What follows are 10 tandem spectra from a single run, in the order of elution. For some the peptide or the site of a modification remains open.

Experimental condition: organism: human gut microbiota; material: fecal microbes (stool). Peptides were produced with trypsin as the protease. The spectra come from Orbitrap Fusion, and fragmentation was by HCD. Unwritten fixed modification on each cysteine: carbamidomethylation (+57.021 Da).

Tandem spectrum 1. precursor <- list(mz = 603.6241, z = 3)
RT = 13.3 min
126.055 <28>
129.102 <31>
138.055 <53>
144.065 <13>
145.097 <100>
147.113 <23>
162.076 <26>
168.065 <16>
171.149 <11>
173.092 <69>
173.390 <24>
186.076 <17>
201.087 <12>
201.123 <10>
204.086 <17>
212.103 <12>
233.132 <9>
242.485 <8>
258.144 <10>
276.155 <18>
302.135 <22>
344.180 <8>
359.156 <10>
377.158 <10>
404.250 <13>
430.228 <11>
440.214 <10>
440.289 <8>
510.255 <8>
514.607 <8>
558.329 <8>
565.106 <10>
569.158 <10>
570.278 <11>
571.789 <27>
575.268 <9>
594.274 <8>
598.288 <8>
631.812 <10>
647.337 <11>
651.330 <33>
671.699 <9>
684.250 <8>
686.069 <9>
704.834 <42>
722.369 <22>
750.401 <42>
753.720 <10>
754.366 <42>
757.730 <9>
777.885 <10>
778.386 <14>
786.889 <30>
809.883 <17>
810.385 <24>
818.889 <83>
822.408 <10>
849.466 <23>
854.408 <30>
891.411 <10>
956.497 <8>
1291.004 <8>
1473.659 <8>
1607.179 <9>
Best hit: TAEVM[+15.9949]VE[+14.0157]KEDNEKEK
How sure: 0.85
Could also be: something else, 0.15
PTMs: oxidation on M5 and methylation on E7
Chemical formula: C74H125N19O31S
Error: -0.3 ppm
Matched intensity: 51%
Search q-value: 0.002
Neutral mass: 1807.850 Da
Order taken from the database: M5-E7, E9-D10, N11-E12
Fragment assignments:
126.055 <28> = unknown
129.102 <31> = y1-H2O
138.055 <53> = unknown
144.065 <13> = unknown
145.097 <100> = a2
147.113 <23> = y1
162.076 <26> = unknown
168.065 <16> = unknown
171.149 <11> = unknown
173.092 <69> = b2
173.390 <24> = unknown
186.076 <17> = unknown
201.087 <12> = internal-AE
201.123 <10> = unknown
204.086 <17> = unknown
212.103 <12> = unknown
233.132 <9> = unknown
242.485 <8> = unknown
258.144 <10> = y2-H2O
276.155 <18> = y2
302.135 <22> = b3
344.180 <8> = unknown
359.156 <10> = unknown
377.158 <10> = unknown
404.250 <13> = y3
430.228 <11> = unknown
440.214 <10> = unknown
440.289 <8> = unknown
510.255 <8> = y8^2
514.607 <8> = unknown
558.329 <8> = unknown
565.106 <10> = unknown
569.158 <10> = unknown
570.278 <11> = unknown
571.789 <27> = unknown
575.268 <9> = unknown
594.274 <8> = unknown
598.288 <8> = unknown
631.812 <10> = unknown
647.337 <11> = y5
651.330 <33> = unknown
671.699 <9> = unknown
684.250 <8> = unknown
686.069 <9> = unknown
704.834 <42> = y11^2
722.369 <22> = y12-CH4SO^2
750.401 <42> = unknown
753.720 <10> = unknown
754.366 <42> = y12^2
757.730 <9> = unknown
777.885 <10> = unknown
778.386 <14> = unknown
786.889 <30> = y13-CH4SO^2
809.883 <17> = y13-H2O^2
810.385 <24> = y13-NH3^2
818.889 <83> = y13^2
822.408 <10> = y14-CH4SO^2
849.466 <23> = unknown
854.408 <30> = y14^2
891.411 <10> = y7
956.497 <8> = unknown
1291.004 <8> = unknown
1473.659 <8> = unknown
1607.179 <9> = unknown

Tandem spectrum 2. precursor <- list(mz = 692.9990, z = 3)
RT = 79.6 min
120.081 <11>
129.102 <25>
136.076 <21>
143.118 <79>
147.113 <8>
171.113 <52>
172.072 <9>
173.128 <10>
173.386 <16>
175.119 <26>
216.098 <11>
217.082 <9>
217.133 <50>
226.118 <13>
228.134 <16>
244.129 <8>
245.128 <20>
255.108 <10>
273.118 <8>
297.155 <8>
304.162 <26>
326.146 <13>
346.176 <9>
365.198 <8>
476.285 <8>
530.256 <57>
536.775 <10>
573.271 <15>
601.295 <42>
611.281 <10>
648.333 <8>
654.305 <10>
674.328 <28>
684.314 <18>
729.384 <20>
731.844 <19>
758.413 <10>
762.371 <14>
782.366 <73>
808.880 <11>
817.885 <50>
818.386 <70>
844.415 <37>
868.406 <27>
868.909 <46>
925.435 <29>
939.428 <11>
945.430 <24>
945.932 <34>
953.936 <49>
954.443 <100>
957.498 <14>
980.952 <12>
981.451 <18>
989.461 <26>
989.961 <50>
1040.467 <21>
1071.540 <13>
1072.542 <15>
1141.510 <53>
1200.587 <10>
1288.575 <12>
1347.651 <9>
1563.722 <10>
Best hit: VAS[+203.0794]ISGRYYAMDRDNR
How sure: 0.35
Could also be: something else, 0.65
Neutral mass: 2075.975 Da
Fragment assignments:
120.081 <11> = unknown
129.102 <25> = unknown
136.076 <21> = immonium Y
143.118 <79> = a2
147.113 <8> = unknown
171.113 <52> = b2
172.072 <9> = unknown
173.128 <10> = unknown
173.386 <16> = unknown
175.119 <26> = y1
216.098 <11> = unknown
217.082 <9> = unknown
217.133 <50> = unknown
226.118 <13> = unknown
228.134 <16> = unknown
244.129 <8> = unknown
245.128 <20> = unknown
255.108 <10> = unknown
273.118 <8> = unknown
297.155 <8> = unknown
304.162 <26> = unknown
326.146 <13> = unknown
346.176 <9> = unknown
365.198 <8> = unknown
476.285 <8> = unknown
530.256 <57> = unknown
536.775 <10> = unknown
573.271 <15> = unknown
601.295 <42> = unknown
611.281 <10> = unknown
648.333 <8> = unknown
654.305 <10> = unknown
674.328 <28> = unknown
684.314 <18> = unknown
729.384 <20> = unknown
731.844 <19> = unknown
758.413 <10> = unknown
762.371 <14> = unknown
782.366 <73> = unknown
808.880 <11> = y13^2
817.885 <50> = unknown
818.386 <70> = unknown
844.415 <37> = unknown
868.406 <27> = unknown
868.909 <46> = unknown
925.435 <29> = unknown
939.428 <11> = unknown
945.430 <24> = y14-NH3^2
945.932 <34> = y14-NH3^2 13C
953.936 <49> = y14^2
954.443 <100> = y14^2 13C
957.498 <14> = unknown
980.952 <12> = y15-NH3^2
981.451 <18> = y15-NH3^2 13C
989.461 <26> = y15^2
989.961 <50> = y15^2 13C
1040.467 <21> = y8
1071.540 <13> = unknown
1072.542 <15> = unknown
1141.510 <53> = unknown
1200.587 <10> = b9
1288.575 <12> = unknown
1347.651 <9> = unknown
1563.722 <10> = unknown

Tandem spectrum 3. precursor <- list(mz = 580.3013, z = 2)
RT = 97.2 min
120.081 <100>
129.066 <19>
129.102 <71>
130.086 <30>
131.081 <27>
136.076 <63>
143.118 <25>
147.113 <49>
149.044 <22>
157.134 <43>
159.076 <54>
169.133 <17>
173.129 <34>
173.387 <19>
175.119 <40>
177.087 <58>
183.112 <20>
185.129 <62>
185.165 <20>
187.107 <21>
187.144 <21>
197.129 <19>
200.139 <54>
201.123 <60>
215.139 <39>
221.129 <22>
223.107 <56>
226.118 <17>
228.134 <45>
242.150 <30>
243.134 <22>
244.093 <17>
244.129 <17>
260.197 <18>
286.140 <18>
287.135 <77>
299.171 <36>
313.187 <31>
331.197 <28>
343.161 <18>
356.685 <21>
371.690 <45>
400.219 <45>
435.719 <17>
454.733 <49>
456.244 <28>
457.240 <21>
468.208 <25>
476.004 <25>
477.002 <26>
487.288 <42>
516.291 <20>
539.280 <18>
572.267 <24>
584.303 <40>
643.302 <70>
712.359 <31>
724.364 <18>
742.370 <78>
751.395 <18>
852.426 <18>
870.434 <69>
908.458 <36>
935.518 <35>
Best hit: SAQLGDAVQLAS
How sure: 0.99
PTMs: none
Chemical formula: C48H82N14O19
Error: -0.0 ppm
Matched intensity: 30%
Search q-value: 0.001
Neutral mass: 1158.588 Da
Order taken from the database: S1-A2, A11-S12
Fragment assignments:
120.081 <100> = unknown
129.066 <19> = unknown
129.102 <71> = unknown
130.086 <30> = unknown
131.081 <27> = a2
136.076 <63> = unknown
143.118 <25> = unknown
147.113 <49> = unknown
149.044 <22> = unknown
157.134 <43> = unknown
159.076 <54> = b2
169.133 <17> = unknown
173.129 <34> = unknown
173.387 <19> = unknown
175.119 <40> = unknown
177.087 <58> = y2
183.112 <20> = unknown
185.129 <62> = unknown
185.165 <20> = unknown
187.107 <21> = unknown
187.144 <21> = unknown
197.129 <19> = unknown
200.139 <54> = unknown
201.123 <60> = unknown
215.139 <39> = unknown
221.129 <22> = unknown
223.107 <56> = unknown
226.118 <17> = unknown
228.134 <45> = unknown
242.150 <30> = unknown
243.134 <22> = unknown
244.093 <17> = internal-GDA
244.129 <17> = unknown
260.197 <18> = unknown
286.140 <18> = internal-LGD
287.135 <77> = b3
299.171 <36> = internal-QLG
313.187 <31> = internal-AQL
331.197 <28> = unknown
343.161 <18> = internal-GDAV
356.685 <21> = unknown
371.690 <45> = unknown
400.219 <45> = b4
435.719 <17> = unknown
454.733 <49> = unknown
456.244 <28> = unknown
457.240 <21> = b5
468.208 <25> = unknown
476.004 <25> = unknown
477.002 <26> = unknown
487.288 <42> = unknown
516.291 <20> = unknown
539.280 <18> = unknown
572.267 <24> = b6
584.303 <40> = unknown
643.302 <70> = b7
712.359 <31> = unknown
724.364 <18> = b8-H2O
742.370 <78> = b8
751.395 <18> = unknown
852.426 <18> = b9-H2O
870.434 <69> = b9
908.458 <36> = unknown
935.518 <35> = unknown

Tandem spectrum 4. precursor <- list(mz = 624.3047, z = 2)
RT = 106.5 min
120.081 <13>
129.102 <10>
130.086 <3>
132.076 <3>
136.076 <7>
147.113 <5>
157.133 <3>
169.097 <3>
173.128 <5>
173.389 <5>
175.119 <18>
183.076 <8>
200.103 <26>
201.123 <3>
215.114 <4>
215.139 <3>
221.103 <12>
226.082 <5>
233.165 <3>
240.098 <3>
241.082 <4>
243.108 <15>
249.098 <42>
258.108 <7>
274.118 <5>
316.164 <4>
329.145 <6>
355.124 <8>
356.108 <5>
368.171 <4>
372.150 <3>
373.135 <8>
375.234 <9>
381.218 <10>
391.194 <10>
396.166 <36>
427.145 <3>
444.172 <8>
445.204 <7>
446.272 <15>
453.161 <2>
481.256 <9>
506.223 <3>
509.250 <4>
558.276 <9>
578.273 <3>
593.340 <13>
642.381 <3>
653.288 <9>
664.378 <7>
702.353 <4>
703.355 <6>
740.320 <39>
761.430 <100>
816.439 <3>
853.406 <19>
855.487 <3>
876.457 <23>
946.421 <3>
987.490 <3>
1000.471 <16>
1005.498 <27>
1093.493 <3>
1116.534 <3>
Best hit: [+43.0058]-AQEDPAFASIR
How sure: 0.85
Could also be: something else, 0.15
PTMs: carbamylation on the N-terminus
Chemical formula: C53H82N16O19
Error: +0.5 ppm
Matched intensity: 48%
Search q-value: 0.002
Neutral mass: 1246.595 Da
Order taken from the database: A1-Q2, S9-I10
Fragment assignments:
120.081 <13> = immonium F
129.102 <10> = unknown
130.086 <3> = unknown
132.076 <3> = unknown
136.076 <7> = unknown
147.113 <5> = unknown
157.133 <3> = unknown
169.097 <3> = internal-PA
173.128 <5> = internal-SI-CO
173.389 <5> = unknown
175.119 <18> = y1
183.076 <8> = unknown
200.103 <26> = unknown
201.123 <3> = internal-SI
215.114 <4> = a2
215.139 <3> = unknown
221.103 <12> = unknown
226.082 <5> = b2-NH3
233.165 <3> = unknown
240.098 <3> = internal-QE-H2O
241.082 <4> = unknown
243.108 <15> = b2
249.098 <42> = unknown
258.108 <7> = internal-QE
274.118 <5> = unknown
316.164 <4> = internal-PAF
329.145 <6> = unknown
355.124 <8> = b3-NH3
356.108 <5> = unknown
368.171 <4> = unknown
372.150 <3> = b3
373.135 <8> = internal-QED
375.234 <9> = y3
381.218 <10> = y7^2
391.194 <10> = unknown
396.166 <36> = unknown
427.145 <3> = unknown
444.172 <8> = unknown
445.204 <7> = unknown
446.272 <15> = y4
453.161 <2> = unknown
481.256 <9> = unknown
506.223 <3> = unknown
509.250 <4> = unknown
558.276 <9> = y10-H2O^2
578.273 <3> = unknown
593.340 <13> = y5
642.381 <3> = unknown
653.288 <9> = unknown
664.378 <7> = y6
702.353 <4> = unknown
703.355 <6> = unknown
740.320 <39> = unknown
761.430 <100> = y7
816.439 <3> = unknown
853.406 <19> = unknown
855.487 <3> = unknown
876.457 <23> = y8
946.421 <3> = unknown
987.490 <3> = y9-H2O
1000.471 <16> = unknown
1005.498 <27> = y9
1093.493 <3> = unknown
1116.534 <3> = y10-NH3

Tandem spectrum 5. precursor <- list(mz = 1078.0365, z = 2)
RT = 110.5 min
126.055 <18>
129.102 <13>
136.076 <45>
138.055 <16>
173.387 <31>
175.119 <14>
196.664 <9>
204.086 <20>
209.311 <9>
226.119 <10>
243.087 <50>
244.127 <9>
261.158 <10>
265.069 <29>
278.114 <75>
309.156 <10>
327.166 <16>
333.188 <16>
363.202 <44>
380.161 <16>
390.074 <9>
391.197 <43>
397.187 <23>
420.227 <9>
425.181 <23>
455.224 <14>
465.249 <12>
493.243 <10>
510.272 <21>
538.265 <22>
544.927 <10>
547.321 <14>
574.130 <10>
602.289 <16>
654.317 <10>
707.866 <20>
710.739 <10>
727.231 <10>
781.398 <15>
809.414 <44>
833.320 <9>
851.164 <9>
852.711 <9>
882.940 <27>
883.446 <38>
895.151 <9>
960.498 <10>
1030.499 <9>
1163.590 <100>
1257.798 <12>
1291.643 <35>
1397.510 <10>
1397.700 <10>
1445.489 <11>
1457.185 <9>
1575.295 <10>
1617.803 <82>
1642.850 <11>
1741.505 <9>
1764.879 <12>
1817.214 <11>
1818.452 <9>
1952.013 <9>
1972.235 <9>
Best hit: GGYIFPTQQPN[+203.0794]TTTLASR
How sure: 0.25
Could also be: GGYIFPTQQPNTT[+203.0794]TLASR, 0.05; GGYIFPTQQPNT[+203.0794]TTLASR, 0.05; something else, 0.65
Too few site-determining ions to place the modification firmly.
Neutral mass: 2154.058 Da
Fragment assignments, taking the likeliest candidate:
126.055 <18> = unknown
129.102 <13> = unknown
136.076 <45> = immonium Y
138.055 <16> = unknown
173.387 <31> = unknown
175.119 <14> = y1
196.664 <9> = unknown
204.086 <20> = unknown
209.311 <9> = unknown
226.119 <10> = internal-QP
243.087 <50> = unknown
244.127 <9> = unknown
261.158 <10> = internal-IF
265.069 <29> = unknown
278.114 <75> = b3
309.156 <10> = internal-PTQ-H2O
327.166 <16> = internal-PTQ
333.188 <16> = y3
363.202 <44> = a4
380.161 <16> = unknown
390.074 <9> = unknown
391.197 <43> = b4
397.187 <23> = unknown
420.227 <9> = unknown
425.181 <23> = unknown
455.224 <14> = internal-PTQQ
465.249 <12> = unknown
493.243 <10> = unknown
510.272 <21> = a5
538.265 <22> = b5
544.927 <10> = unknown
547.321 <14> = y5
574.130 <10> = unknown
602.289 <16> = unknown
654.317 <10> = unknown
707.866 <20> = unknown
710.739 <10> = unknown
727.231 <10> = unknown
781.398 <15> = unknown
809.414 <44> = y13^2
833.320 <9> = unknown
851.164 <9> = unknown
852.711 <9> = unknown
882.940 <27> = y14^2
883.446 <38> = y14^2 13C
895.151 <9> = unknown
960.498 <10> = unknown
1030.499 <9> = unknown
1163.590 <100> = y9
1257.798 <12> = unknown
1291.643 <35> = y10
1397.510 <10> = unknown
1397.700 <10> = unknown
1445.489 <11> = unknown
1457.185 <9> = unknown
1575.295 <10> = unknown
1617.803 <82> = y13
1642.850 <11> = unknown
1741.505 <9> = unknown
1764.879 <12> = y14
1817.214 <11> = unknown
1818.452 <9> = unknown
1952.013 <9> = unknown
1972.235 <9> = unknown

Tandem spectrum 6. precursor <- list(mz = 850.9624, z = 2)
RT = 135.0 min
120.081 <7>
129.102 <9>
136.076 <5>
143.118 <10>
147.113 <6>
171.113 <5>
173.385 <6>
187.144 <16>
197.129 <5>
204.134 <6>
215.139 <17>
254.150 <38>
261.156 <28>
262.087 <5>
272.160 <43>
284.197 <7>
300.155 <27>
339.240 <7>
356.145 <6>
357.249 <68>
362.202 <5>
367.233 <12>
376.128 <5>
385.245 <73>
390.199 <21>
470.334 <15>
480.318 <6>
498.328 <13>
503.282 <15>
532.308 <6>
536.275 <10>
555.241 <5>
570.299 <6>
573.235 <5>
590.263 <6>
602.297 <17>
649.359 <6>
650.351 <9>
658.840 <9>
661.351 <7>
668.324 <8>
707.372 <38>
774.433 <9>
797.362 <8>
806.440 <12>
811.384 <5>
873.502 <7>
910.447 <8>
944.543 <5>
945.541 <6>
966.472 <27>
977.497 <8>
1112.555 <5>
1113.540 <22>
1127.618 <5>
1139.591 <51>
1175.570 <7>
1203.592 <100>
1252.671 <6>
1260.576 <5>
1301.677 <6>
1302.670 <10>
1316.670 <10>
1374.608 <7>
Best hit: GELVDN[+0.9840]KAVIEGLASGK
How sure: 0.75
Could also be: GELVDNKAVIEGLASGK with an M+1 precursor, 0.05; something else, 0.20
The 1 Da shift has two readings: isotope or deamidation.
Neutral mass: 1699.910 Da
Fragment assignments, taking the likeliest candidate:
120.081 <7> = unknown
129.102 <9> = y1-H2O
136.076 <5> = unknown
143.118 <10> = unknown
147.113 <6> = y1
171.113 <5> = unknown
173.385 <6> = unknown
187.144 <16> = unknown
197.129 <5> = unknown
204.134 <6> = y2
215.139 <17> = unknown
254.150 <38> = unknown
261.156 <28> = unknown
262.087 <5> = unknown
272.160 <43> = a3
284.197 <7> = unknown
300.155 <27> = b3
339.240 <7> = unknown
356.145 <6> = unknown
357.249 <68> = unknown
362.202 <5> = y4
367.233 <12> = unknown
376.128 <5> = unknown
385.245 <73> = unknown
390.199 <21> = unknown
470.334 <15> = unknown
480.318 <6> = unknown
498.328 <13> = unknown
503.282 <15> = unknown
532.308 <6> = y6
536.275 <10> = unknown
555.241 <5> = unknown
570.299 <6> = unknown
573.235 <5> = unknown
590.263 <6> = unknown
602.297 <17> = unknown
649.359 <6> = unknown
650.351 <9> = unknown
658.840 <9> = unknown
661.351 <7> = y7
668.324 <8> = unknown
707.372 <38> = unknown
774.433 <9> = y8
797.362 <8> = unknown
806.440 <12> = unknown
811.384 <5> = b8-NH3
873.502 <7> = y9
910.447 <8> = b9-NH3
944.543 <5> = y10
945.541 <6> = unknown
966.472 <27> = unknown
977.497 <8> = unknown
1112.555 <5> = unknown
1113.540 <22> = unknown
1127.618 <5> = unknown
1139.591 <51> = unknown
1175.570 <7> = unknown
1203.592 <100> = unknown
1252.671 <6> = unknown
1260.576 <5> = unknown
1301.677 <6> = unknown
1302.670 <10> = unknown
1316.670 <10> = unknown
1374.608 <7> = unknown

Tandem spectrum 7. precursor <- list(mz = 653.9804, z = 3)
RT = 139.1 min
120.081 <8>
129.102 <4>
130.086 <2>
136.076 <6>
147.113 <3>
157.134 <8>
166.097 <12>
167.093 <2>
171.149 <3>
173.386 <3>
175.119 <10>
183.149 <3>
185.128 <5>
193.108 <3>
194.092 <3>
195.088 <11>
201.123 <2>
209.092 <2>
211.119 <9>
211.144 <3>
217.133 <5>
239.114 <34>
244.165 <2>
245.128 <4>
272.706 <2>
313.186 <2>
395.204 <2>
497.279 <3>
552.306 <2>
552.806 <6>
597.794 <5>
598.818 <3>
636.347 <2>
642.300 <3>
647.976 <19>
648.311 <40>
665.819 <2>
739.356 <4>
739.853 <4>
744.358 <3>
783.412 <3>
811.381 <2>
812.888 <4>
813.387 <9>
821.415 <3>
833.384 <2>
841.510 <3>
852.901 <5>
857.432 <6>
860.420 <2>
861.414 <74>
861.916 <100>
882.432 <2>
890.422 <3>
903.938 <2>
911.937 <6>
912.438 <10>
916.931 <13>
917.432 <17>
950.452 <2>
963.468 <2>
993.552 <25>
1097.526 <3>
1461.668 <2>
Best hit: HTPFFD[-18.0106]GYRPQFYFR
How sure: 0.85
Could also be: something else, 0.15
PTMs: dehydration on D6
Chemical formula: C97H122N24O21
Error: -1.2 ppm
Matched intensity: 64%
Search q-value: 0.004
Neutral mass: 1958.919 Da
Order taken from the database: D6-R9, P10-F14
Fragment assignments:
120.081 <8> = immonium F
129.102 <4> = unknown
130.086 <2> = unknown
136.076 <6> = immonium Y
147.113 <3> = unknown
157.134 <8> = unknown
166.097 <12> = unknown
167.093 <2> = unknown
171.149 <3> = unknown
173.386 <3> = unknown
175.119 <10> = y1
183.149 <3> = unknown
185.128 <5> = unknown
193.108 <3> = unknown
194.092 <3> = unknown
195.088 <11> = unknown
201.123 <2> = unknown
209.092 <2> = unknown
211.119 <9> = a2
211.144 <3> = unknown
217.133 <5> = internal-PF-CO
239.114 <34> = b2
244.165 <2> = unknown
245.128 <4> = internal-PF
272.706 <2> = unknown
313.186 <2> = unknown
395.204 <2> = unknown
497.279 <3> = unknown
552.306 <2> = unknown
552.806 <6> = unknown
597.794 <5> = unknown
598.818 <3> = unknown
636.347 <2> = unknown
642.300 <3> = unknown
647.976 <19> = prec-H2O^3
648.311 <40> = prec-NH3^3
665.819 <2> = y10^2
739.356 <4> = y11^2
739.853 <4> = y11^2 13C
744.358 <3> = unknown
783.412 <3> = unknown
811.381 <2> = unknown
812.888 <4> = y12^2
813.387 <9> = unknown
821.415 <3> = unknown
833.384 <2> = unknown
841.510 <3> = unknown
852.901 <5> = y13-NH3^2
857.432 <6> = y6
860.420 <2> = unknown
861.414 <74> = y13^2
861.916 <100> = y13^2 13C
882.432 <2> = unknown
890.422 <3> = unknown
903.938 <2> = unknown
911.937 <6> = y14^2
912.438 <10> = y14^2 13C
916.931 <13> = unknown
917.432 <17> = unknown
950.452 <2> = unknown
963.468 <2> = unknown
993.552 <25> = unknown
1097.526 <3> = unknown
1461.668 <2> = unknown

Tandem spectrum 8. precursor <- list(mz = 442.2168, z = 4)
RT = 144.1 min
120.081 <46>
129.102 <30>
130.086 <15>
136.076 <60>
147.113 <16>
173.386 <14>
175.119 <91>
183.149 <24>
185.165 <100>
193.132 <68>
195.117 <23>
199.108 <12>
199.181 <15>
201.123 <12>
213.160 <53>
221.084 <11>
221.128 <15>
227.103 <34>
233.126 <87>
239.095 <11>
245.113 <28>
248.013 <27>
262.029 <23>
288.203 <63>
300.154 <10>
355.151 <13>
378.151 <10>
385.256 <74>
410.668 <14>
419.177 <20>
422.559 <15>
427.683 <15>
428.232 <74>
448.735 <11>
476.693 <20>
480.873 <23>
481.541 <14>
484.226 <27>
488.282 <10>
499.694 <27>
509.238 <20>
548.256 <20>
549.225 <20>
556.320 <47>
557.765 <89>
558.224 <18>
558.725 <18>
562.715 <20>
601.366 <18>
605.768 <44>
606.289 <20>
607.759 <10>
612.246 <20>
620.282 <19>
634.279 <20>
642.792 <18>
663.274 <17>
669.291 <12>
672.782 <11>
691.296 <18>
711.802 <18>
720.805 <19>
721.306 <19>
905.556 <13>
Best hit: no confident match
Neutral mass: 1764.838 Da

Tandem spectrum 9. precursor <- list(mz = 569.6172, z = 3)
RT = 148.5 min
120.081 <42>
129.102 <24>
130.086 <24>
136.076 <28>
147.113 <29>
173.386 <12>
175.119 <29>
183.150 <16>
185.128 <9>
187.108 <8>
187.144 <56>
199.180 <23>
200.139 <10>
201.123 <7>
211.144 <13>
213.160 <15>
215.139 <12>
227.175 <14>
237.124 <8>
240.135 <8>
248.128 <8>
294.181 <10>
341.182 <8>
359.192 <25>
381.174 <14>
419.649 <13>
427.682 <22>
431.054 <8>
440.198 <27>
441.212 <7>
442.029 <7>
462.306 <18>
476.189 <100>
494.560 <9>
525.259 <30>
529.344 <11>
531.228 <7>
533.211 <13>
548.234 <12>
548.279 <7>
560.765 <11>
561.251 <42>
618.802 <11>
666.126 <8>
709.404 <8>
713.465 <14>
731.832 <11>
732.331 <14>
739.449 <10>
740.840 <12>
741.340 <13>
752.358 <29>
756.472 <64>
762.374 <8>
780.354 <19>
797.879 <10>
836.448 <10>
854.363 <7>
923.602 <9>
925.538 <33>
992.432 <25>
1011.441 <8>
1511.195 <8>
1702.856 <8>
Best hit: LLDEAQAGDNIGALLR + a calcium ion in place of two protons (+37.947 Da) (site open)
How sure: 0.40
Could also be: something else, 0.60
Neutral mass: 1705.830 Da
Fragment assignments:
120.081 <42> = unknown
129.102 <24> = unknown
130.086 <24> = unknown
136.076 <28> = unknown
147.113 <29> = unknown
173.386 <12> = unknown
175.119 <29> = y1
183.150 <16> = unknown
185.128 <9> = unknown
187.108 <8> = unknown
187.144 <56> = unknown
199.180 <23> = a2
200.139 <10> = unknown
201.123 <7> = unknown
211.144 <13> = unknown
213.160 <15> = unknown
215.139 <12> = unknown
227.175 <14> = b2
237.124 <8> = unknown
240.135 <8> = unknown
248.128 <8> = unknown
294.181 <10> = unknown
341.182 <8> = unknown
359.192 <25> = unknown
381.174 <14> = unknown
419.649 <13> = unknown
427.682 <22> = unknown
431.054 <8> = unknown
440.198 <27> = unknown
441.212 <7> = unknown
442.029 <7> = unknown
462.306 <18> = unknown
476.189 <100> = unknown
494.560 <9> = unknown
525.259 <30> = unknown
529.344 <11> = y5
531.228 <7> = unknown
533.211 <13> = unknown
548.234 <12> = unknown
548.279 <7> = unknown
560.765 <11> = unknown
561.251 <42> = unknown
618.802 <11> = y12^2
666.126 <8> = unknown
709.404 <8> = unknown
713.465 <14> = unknown
731.832 <11> = y14-H2O^2
732.331 <14> = y14-NH3^2
739.449 <10> = y7-NH3
740.840 <12> = y14^2
741.340 <13> = y14^2 13C
752.358 <29> = unknown
756.472 <64> = y7
762.374 <8> = unknown
780.354 <19> = unknown
797.879 <10> = unknown
836.448 <10> = unknown
854.363 <7> = unknown
923.602 <9> = unknown
925.538 <33> = unknown
992.432 <25> = unknown
1011.441 <8> = unknown
1511.195 <8> = unknown
1702.856 <8> = unknown

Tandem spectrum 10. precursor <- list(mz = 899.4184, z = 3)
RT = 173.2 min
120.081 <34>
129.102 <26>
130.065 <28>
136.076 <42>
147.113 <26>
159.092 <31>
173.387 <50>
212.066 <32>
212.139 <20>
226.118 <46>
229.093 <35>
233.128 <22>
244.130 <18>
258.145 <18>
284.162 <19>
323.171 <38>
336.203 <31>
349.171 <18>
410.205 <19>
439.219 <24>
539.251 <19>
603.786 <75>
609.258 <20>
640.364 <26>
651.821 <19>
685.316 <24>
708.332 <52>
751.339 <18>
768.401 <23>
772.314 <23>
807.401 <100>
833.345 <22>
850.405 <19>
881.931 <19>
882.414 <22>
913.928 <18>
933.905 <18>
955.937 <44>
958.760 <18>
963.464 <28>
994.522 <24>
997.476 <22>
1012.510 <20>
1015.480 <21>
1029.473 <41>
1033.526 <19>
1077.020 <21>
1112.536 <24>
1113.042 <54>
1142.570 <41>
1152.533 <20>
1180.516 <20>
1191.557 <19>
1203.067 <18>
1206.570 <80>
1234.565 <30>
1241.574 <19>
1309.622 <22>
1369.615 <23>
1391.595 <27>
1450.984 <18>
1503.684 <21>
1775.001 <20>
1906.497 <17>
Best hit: NNDEAEVVLAAAGDVPTQEIM[+15.9949]AASDK + a sodium ion in place of a proton (+21.982 Da) (site open)
How sure: 0.40
Could also be: something else, 0.60
Neutral mass: 2695.233 Da
Fragment assignments:
120.081 <34> = unknown
129.102 <26> = y1-H2O
130.065 <28> = unknown
136.076 <42> = unknown
147.113 <26> = y1
159.092 <31> = unknown
173.387 <50> = unknown
212.066 <32> = b2-NH3
212.139 <20> = unknown
226.118 <46> = unknown
229.093 <35> = b2
233.128 <22> = unknown
244.130 <18> = y2-H2O
258.145 <18> = unknown
284.162 <19> = unknown
323.171 <38> = unknown
336.203 <31> = unknown
349.171 <18> = y3
410.205 <19> = unknown
439.219 <24> = unknown
539.251 <19> = unknown
603.786 <75> = y11^2
609.258 <20> = unknown
640.364 <26> = unknown
651.821 <19> = unknown
685.316 <24> = unknown
708.332 <52> = unknown
751.339 <18> = unknown
768.401 <23> = unknown
772.314 <23> = b7
807.401 <100> = unknown
833.345 <22> = unknown
850.405 <19> = unknown
881.931 <19> = unknown
882.414 <22> = unknown
913.928 <18> = unknown
933.905 <18> = unknown
955.937 <44> = unknown
958.760 <18> = unknown
963.464 <28> = unknown
994.522 <24> = unknown
997.476 <22> = unknown
1012.510 <20> = y20^2
1015.480 <21> = unknown
1029.473 <41> = unknown
1033.526 <19> = unknown
1077.020 <21> = y21^2
1112.536 <24> = y22^2
1113.042 <54> = y22^2 13C
1142.570 <41> = y11-CH4SO
1152.533 <20> = unknown
1180.516 <20> = unknown
1191.557 <19> = unknown
1203.067 <18> = unknown
1206.570 <80> = y11
1234.565 <30> = y24^2
1241.574 <19> = unknown
1309.622 <22> = unknown
1369.615 <23> = unknown
1391.595 <27> = b14
1450.984 <18> = unknown
1503.684 <21> = unknown
1775.001 <20> = unknown
1906.497 <17> = unknown